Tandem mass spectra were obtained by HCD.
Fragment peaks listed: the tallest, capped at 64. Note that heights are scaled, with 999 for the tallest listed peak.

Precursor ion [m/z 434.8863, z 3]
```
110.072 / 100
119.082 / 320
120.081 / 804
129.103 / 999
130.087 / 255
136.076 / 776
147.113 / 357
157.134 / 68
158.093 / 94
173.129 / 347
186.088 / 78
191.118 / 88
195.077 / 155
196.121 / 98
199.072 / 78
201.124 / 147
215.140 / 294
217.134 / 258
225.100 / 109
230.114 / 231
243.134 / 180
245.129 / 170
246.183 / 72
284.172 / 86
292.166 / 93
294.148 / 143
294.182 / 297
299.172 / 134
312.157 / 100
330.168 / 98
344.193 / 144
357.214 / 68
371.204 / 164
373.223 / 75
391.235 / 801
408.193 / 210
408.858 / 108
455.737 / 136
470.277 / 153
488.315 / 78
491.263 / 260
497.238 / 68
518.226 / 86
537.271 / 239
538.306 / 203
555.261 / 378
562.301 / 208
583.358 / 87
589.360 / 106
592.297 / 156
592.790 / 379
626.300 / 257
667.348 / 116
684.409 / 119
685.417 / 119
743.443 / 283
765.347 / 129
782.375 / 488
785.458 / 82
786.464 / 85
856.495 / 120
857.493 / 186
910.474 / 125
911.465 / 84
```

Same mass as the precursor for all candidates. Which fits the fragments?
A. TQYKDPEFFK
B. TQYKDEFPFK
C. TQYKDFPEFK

Candidate B.

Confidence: 99%
Assigned peaks:
129.10 y1-H2O+
120.08 imm F
391.24 y3+
136.08 imm Y
782.38 y6+
592.79 y9-NH3++
147.11 y1+
294.18 y2+
217.13 internal FP-CO
130.09 y1-NH3+
537.27 y8++
230.11 b2+
538.31 y4+
245.13 internal FP
592.30 y9-H2O++
455.74 y7++
765.35 b6+
910.47 y7+
667.35 y5+
196.12 y3++
292.17 internal YK
373.22 y3-H2O+